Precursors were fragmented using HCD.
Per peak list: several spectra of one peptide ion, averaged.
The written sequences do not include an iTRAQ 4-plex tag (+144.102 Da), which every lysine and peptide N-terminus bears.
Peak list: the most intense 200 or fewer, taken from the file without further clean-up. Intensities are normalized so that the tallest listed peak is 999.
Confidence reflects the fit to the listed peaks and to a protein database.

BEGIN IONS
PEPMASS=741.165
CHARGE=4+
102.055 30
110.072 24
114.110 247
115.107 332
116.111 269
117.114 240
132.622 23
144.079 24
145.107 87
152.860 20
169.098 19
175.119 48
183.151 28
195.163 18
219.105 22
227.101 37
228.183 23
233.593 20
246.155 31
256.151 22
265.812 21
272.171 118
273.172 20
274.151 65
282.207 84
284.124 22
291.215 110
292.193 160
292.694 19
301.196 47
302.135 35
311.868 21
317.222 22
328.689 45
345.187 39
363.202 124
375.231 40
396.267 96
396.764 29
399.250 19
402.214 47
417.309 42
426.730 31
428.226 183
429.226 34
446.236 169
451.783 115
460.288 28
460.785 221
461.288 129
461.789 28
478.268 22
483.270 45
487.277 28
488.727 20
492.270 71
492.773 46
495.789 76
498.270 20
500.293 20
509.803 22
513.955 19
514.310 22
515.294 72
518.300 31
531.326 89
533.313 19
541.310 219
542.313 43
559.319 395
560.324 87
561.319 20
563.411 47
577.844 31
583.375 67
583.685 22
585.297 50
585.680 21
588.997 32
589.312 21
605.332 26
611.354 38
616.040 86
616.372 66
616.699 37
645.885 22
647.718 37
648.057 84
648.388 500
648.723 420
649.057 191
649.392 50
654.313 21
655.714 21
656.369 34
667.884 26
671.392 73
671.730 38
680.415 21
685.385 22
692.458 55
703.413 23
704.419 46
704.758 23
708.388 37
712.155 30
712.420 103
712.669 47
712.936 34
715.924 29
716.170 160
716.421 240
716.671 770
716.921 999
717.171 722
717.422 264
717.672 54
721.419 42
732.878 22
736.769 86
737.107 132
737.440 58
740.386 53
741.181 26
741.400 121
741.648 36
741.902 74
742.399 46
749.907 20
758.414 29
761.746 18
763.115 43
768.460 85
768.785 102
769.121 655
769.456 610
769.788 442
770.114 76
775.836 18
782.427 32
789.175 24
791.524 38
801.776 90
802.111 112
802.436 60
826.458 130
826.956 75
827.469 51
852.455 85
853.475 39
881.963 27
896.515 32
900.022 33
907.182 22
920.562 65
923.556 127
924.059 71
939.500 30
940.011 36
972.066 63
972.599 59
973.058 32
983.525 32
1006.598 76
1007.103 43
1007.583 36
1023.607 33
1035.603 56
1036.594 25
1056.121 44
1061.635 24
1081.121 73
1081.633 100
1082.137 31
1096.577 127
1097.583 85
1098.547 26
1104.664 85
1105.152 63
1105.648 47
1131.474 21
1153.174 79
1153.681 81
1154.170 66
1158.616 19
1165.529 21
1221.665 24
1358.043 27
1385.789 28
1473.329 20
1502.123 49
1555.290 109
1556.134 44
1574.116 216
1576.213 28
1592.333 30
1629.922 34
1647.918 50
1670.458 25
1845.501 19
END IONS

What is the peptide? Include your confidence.
- EATLPPVS(ph)PPKAALSVDEVEKK: 99%

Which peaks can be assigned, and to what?
- immonium E, 102.055
- reporter, 114.110
- reporter, 115.107
- reporter, 116.111
- reporter, 117.114
- cleaved tag, 145.107
- a1, 246.155
- b1, 274.151
- y2(2+), 282.207
- int SVD-18, 284.124
- y1, 291.215
- int SVD, 302.135
- b2, 345.187
- y4(2+), 396.267
- y4(2+) M+1, 396.764
- b3-18, 428.226
- b3-18 M+1, 429.226
- b3, 446.236
- y5-18(2+), 451.783
- y5(2+), 460.785
- y5(2+) M+1, 461.288
- y5(2+) M+2, 461.789
- y6(2+), 518.300
- a4, 531.326
- b4-18, 541.310
- b4-18 M+1, 542.313
- b4, 559.319
- b4 M+1, 560.324
- b4 M+2, 561.319
- y2, 563.411
- y12(3+), 583.685
- y8(2+), 611.354
- y13(3+), 616.040
- y13(3+) M+1, 616.372
- y13(3+) M+2, 616.699
- y14(3+), 648.388
- y14(3+) M+1, 648.723
- y14(3+) M+2, 649.057
- y14(3+) M+3, 649.392
- b5, 656.369
- y9(2+), 667.884
- y3, 692.458
- y10(2+), 703.413
- prec-98(4+), 716.671
- prec-98(4+) M+1, 716.921
- prec-98(4+) M+2, 717.171
- prec-98(4+) M+3, 717.422
- y4, 791.524
- y18(3+), 801.776
- y18(3+) M+1, 802.111
- y18(3+) M+2, 802.436
- y5, 920.562
- y13(2+), 923.556
- y13(2+) M+1, 924.059
- y14(2+), 972.066
- y15-98(2+), 1006.598
- y15-98(2+) M+1, 1007.103
- y6, 1035.603
- y6 M+1, 1036.594
- y16-98(2+), 1056.121
- y16-17(2+), 1096.577
- b9-18, 1098.547
- y17-98(2+), 1104.664
- y17-98(2+) M+1, 1105.152
- y17-98(2+) M+2, 1105.648
- y18-98(2+), 1153.174
- y18-98(2+) M+1, 1153.681
- y18-98(2+) M+2, 1154.170
- y8, 1221.665

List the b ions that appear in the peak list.
b1, b2, b3, b4 and b5.

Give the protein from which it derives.
Eukaryotic translation initiation factor 4 gamma 1 (Eif4g1, Q6NZJ6), residues 1224 to 1245.

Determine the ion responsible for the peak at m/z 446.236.
m/z 446.236 represents b3, namely the first 3 residues (EAT), charge 1+.

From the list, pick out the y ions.
y1, y2, y3, y4, y5, y6, y8, y9, y10, y12, y13, y14 and y18.